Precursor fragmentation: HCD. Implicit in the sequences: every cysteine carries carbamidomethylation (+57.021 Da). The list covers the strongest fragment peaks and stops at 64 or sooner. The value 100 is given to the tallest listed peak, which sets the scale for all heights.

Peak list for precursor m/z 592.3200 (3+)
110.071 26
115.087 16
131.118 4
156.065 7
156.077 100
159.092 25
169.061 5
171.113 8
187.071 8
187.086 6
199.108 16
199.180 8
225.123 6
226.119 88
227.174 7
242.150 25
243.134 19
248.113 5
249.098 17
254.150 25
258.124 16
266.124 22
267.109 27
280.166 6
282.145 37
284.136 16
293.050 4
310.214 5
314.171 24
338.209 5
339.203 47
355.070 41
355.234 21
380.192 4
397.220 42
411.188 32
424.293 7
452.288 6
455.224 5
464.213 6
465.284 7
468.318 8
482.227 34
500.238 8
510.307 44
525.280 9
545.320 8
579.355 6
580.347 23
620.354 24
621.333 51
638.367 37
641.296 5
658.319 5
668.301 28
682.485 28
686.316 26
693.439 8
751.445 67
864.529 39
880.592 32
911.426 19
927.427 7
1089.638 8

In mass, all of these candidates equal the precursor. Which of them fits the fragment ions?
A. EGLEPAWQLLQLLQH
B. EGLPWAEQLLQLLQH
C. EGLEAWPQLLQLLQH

Select C (EGLEAWPQLLQLLQH). Matched b and y ions by option: 9 for A, 9 for B and 13 for C.

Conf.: near certain
Matched peaks: H immonium 110.071, y1+ 156.077, W immonium 159.092, b2-H2O+ 169.061, internal-GL 171.113, b2+ 187.071, internal-LL-CO 199.180, internal-LE-H2O 225.123, internal-PQ 226.119, internal-LL 227.174, internal-QL 242.150, internal-LE 243.134, internal-AW 258.124, y2-H2O+ 266.124, y2-NH3+ 267.109, b3-H2O+ 282.145, y2+ 284.136, internal-LEA 314.171, internal-PQL 339.203, internal-QLL 355.234, y3-NH3+ 380.192, y3+ 397.220, b4-H2O+ 411.188, internal-PQLL 452.288, internal-LLQL 468.318, b5-H2O+ 482.227, b5+ 500.238, y4+ 510.307, internal-WPQL 525.280, y9++ 545.320, internal-PQLLQ 580.347, y5-NH3+ 621.333, y5+ 638.367, a6+ 658.319, b6-H2O+ 668.301, b6+ 686.316, y6+ 751.445, y7+ 864.529, b8+ 911.426, y9+ 1089.638